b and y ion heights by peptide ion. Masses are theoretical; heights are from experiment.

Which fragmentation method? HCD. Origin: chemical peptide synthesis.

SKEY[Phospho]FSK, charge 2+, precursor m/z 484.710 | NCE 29
147.11 25 y1
216.13 29 b2
234.14 20 y2
345.18 7 b3
381.21 12 y3
411.66 1 b6^2
441.19 27 y6^2
588.21 8 b4
624.24 26 y4
735.27 42 b5
753.29 100 y5
822.31 8 b6
881.38 2 y6

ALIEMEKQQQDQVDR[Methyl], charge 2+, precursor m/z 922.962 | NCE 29
185.13 30 b2
189.13 65 y1
298.21 31 b3
304.16 18 y2
403.23 7 y3
427.26 49 b4
531.29 67 y4
558.30 18 b5
579.80 19 y9^2
644.32 6 y10^2
646.32 31 y5
687.34 31 b6
709.84 31 y11^2
774.37 89 y6
815.43 6 b7
830.90 58 y13^2
887.44 17 y14^2
902.43 76 y7
943.49 22 b8
1030.49 100 y8
1071.55 8 b9
1158.59 60 y9
1199.61 8 b10
1287.63 42 y10
1314.64 18 b11
1418.67 40 y11
1547.71 26 y12
1656.79 10 b14

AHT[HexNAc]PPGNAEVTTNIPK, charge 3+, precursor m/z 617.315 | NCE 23
147.11 3 y1
209.10 34 b2
244.17 56 y2
337.20 3 y6^2
357.25 2 y3
386.73 8 y7^2
451.25 2 y8^2
471.29 2 y4
475.22 3 b8^2
486.77 2 y9^2
539.74 2 b9^2
572.34 20 y5
669.36 100 y13^2
673.39 78 y6
747.35 10 b13^2
772.46 60 y7
878.40 2 b7
901.50 31 y8
949.44 3 b8
972.54 9 y9
1078.48 13 b9
1086.58 2 y10
1240.65 6 y12
1337.71 61 y13